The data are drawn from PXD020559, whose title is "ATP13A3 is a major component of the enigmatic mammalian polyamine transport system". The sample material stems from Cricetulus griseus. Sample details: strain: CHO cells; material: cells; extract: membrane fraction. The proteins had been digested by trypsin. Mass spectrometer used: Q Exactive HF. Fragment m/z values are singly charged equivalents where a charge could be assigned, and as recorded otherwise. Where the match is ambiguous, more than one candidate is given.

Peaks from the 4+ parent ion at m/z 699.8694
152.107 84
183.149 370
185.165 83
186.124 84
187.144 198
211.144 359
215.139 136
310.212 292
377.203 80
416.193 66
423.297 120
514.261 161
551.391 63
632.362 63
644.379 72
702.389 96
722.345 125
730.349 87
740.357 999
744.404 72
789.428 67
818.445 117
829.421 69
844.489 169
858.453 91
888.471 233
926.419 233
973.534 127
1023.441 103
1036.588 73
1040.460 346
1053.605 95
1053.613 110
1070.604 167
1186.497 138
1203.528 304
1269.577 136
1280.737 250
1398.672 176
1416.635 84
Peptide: LTPLVLKPFGNSINVYNGEPEHTEK (confidence 90%)
Formula: C127H198N32O39
Calculated mass: 2795.4494 Da
Precursor error: -0.3 ppm
Backbone bonds with an ion: 8 of 24
From protein: Delta(14)-sterol reductase LBR (Lbr, G3GRA0)
Position in protein: 120-144
Order taken from the database: L1-T2, P3-I13, N14-V15, G18-E19, P20-E21, T23-K25
Matched peaks: 740.357 y6, 183.149 PL-CO internal, 211.144 PL internal, 1040.460 y9, 1203.528 y10, 310.212 PLV internal, 926.419 y8, 187.144 a2, 514.261 y4, 1186.497 y10-NH3, 215.139 b2, 722.345 y6-H2O, 423.297 PLVL internal, 1023.441 y9-NH3, 1416.635 y12, 377.203 y3, 416.193 PFGN internal, 551.391 PLVLK internal